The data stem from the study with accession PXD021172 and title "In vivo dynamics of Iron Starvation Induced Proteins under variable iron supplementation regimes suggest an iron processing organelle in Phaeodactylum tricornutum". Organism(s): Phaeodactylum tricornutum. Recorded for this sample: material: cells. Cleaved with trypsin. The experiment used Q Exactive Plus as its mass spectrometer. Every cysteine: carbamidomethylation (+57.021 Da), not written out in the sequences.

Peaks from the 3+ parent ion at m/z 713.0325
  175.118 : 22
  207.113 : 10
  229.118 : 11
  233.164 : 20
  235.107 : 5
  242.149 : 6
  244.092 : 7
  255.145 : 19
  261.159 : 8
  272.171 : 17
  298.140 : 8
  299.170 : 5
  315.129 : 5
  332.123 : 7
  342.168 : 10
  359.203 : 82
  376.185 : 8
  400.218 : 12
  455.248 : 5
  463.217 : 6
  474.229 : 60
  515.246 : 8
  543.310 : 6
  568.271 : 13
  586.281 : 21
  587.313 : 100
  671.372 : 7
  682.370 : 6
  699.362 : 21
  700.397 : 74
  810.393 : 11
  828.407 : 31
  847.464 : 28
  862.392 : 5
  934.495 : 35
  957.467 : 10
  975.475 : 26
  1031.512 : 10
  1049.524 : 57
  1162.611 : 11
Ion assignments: 175.118 is y1, 272.171 is y2, 359.203 is y3, 474.229 is y4, 587.313 is y5, 700.397 is y6, 847.464 is y7, 934.495 is y8, 1049.524 is y9, 1162.611 is y10, 400.218 is b4, 515.246 is b5, 586.281 is b6, 699.362 is b7, 828.407 is b8, 975.475 is b9, 255.145 is y2-NH3, 1031.512 is y9-H2O, 568.271 is b6-H2O, 810.393 is b8-H2O, 957.467 is b9-H2O, 671.372 is a7, 207.113 is int. SF-CO, 229.118 is int. ID, 233.164 is int. FI-CO, 235.107 is int. SF, 242.149 is int. LQ, 244.092 is int. QD, 261.159 is int. FI, 299.170 is int. GLQ, 315.129 is int. QDA, 376.185 is int. FID, 463.217 is int. FIDS
Candidates: {"TGLQDAIEFIDSFILDSPR": 0.99}
Modified residues: none; Chemical formula: C96H149N23O32; Monoisotopic mass: 2136.0739 Da; Matched intensity: 94%; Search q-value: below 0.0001; Protein match: MI domain-containing protein (PHATRDRAFT_47943, B7G5G1); Species: Phaeodactylum tricornutum; Neutral mass: 2136.076 Da; Residues whose order the peaks leave open: T1-Q4